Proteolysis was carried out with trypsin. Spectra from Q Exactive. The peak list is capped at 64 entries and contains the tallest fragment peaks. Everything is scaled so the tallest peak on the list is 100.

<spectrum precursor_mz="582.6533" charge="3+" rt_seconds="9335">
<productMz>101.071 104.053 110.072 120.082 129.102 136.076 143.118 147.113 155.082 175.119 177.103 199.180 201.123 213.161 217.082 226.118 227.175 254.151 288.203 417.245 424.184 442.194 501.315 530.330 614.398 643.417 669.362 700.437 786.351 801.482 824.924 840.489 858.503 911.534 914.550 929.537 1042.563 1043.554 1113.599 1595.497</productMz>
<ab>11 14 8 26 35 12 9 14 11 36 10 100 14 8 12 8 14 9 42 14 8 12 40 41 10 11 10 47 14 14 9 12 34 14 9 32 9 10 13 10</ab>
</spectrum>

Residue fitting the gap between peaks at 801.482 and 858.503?
They sit 57.021 apart, and that matches glycine (G) (residue mass 57.021).

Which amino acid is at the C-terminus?
Arginine (R)

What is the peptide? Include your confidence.
#1 LISEATAMAGTGLIELR, very strong, 99%

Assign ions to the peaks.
[(104.053, "imm. M"), (175.119, "y1"), (199.180, "a2"), (201.123, "int(IS)"), (217.082, "int(SE)"), (227.175, "b2"), (288.203, "y2"), (417.245, "y3"), (530.330, "y4"), (643.417, "y5"), (700.437, "y6"), (801.482, "y7"), (840.489, "y8-H2O"), (858.503, "y8"), (911.534, "y9-H2O"), (929.537, "y9"), (1042.563, "y10-H2O"), (1043.554, "y10-NH3"), (1113.599, "y11-H2O")]

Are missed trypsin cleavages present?
No.

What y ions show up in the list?
y1, y2, y3, y4, y5, y6, y7, y8 and y9.

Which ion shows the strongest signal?
Identity of m/z 199.180: a2 - the first 2 residues (LI), charge 1+, minus CO.

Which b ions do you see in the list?
b2.